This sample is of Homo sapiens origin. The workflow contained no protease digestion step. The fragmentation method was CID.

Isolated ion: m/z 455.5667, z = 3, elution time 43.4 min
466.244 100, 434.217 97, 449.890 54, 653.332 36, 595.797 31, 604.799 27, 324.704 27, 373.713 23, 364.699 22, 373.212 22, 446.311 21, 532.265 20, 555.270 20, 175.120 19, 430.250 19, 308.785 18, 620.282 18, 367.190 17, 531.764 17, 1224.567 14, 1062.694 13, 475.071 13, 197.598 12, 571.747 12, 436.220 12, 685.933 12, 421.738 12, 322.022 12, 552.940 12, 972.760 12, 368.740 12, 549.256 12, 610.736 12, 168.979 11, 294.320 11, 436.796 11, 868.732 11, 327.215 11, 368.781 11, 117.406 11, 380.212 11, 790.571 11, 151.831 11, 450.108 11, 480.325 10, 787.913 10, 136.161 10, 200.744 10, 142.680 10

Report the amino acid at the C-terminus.
Arginine, R.

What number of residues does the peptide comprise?
Peptide length = 11 residues.

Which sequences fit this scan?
{"RVAFRDADMQR": "99%"}

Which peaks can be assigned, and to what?
y_1 = 175.12, y_3 = 434.22, y_4 = 549.26, y_5 = 620.28, y_9++ = 555.27, y_10++ = 604.80, b_3 = 327.22, b_6++ = 373.21, b_8++ = 466.24, b_9++ = 531.76, b_10++ = 595.80, b_6-NH3++ = 364.70, p-NH3+++ = 449.89, b_9++ iso1 = 532.27

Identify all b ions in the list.
b3, b6, b8, b9 and b10.

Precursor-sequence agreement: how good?
Against the calculated m/z of 455.5666, the error is +0.3 ppm.